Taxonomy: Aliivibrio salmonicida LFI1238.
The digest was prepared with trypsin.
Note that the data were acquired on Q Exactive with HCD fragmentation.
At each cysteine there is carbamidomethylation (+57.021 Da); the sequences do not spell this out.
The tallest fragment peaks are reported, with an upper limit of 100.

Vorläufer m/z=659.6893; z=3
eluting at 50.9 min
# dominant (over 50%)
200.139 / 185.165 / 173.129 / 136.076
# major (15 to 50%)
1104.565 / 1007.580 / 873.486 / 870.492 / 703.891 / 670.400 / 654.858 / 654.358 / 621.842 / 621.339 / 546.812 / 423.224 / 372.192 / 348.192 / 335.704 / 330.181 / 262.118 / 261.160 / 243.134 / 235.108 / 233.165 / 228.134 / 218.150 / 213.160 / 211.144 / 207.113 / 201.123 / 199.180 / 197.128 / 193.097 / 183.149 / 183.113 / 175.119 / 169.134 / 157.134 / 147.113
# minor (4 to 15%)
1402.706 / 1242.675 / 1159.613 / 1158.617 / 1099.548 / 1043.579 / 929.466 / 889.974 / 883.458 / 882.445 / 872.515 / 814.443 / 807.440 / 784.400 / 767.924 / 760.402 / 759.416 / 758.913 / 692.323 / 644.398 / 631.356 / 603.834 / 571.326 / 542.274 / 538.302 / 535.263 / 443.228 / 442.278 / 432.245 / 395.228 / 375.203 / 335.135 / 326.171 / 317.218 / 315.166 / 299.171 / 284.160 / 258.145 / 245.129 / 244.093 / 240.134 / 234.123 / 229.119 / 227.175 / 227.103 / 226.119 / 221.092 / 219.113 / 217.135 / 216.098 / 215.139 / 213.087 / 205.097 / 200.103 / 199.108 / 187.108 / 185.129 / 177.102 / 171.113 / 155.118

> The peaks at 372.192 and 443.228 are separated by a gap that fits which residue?
It works out to 71.036, which fits alanine (A) (residue mass 71.037).

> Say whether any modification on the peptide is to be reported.
Modified: yes (cyclisation to pyroglutamate on the N-terminus).

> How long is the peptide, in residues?
Residue count: 17.

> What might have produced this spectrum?
[-17.0265]-QLFAQVTNPPIDPIRER
Confidence in the match: 0.99

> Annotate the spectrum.
546.812 = y9++; 372.192 = b3; 670.400 = y5; 175.119 = y1; 703.891 = y12++; 197.128 = a2; 654.858 = y11++ 13C; 654.358 = y11++; 207.113 = b2-H2O; 335.704 = y5++; 759.416 = y13-H2O++ 13C; 767.924 = y13++; 603.834 = y10++; 443.228 = b4; 758.913 = y13-H2O++; 538.302 = y9-NH3++

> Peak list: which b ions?
b3 and b4.

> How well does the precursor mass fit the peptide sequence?
The calculated m/z equals 659.6899; accordingly, the error equals -1.0 ppm.

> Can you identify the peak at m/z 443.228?
The ion observed at m/z 443.228 is b4. It represents the first 4 residues (QLFA), charge 1+.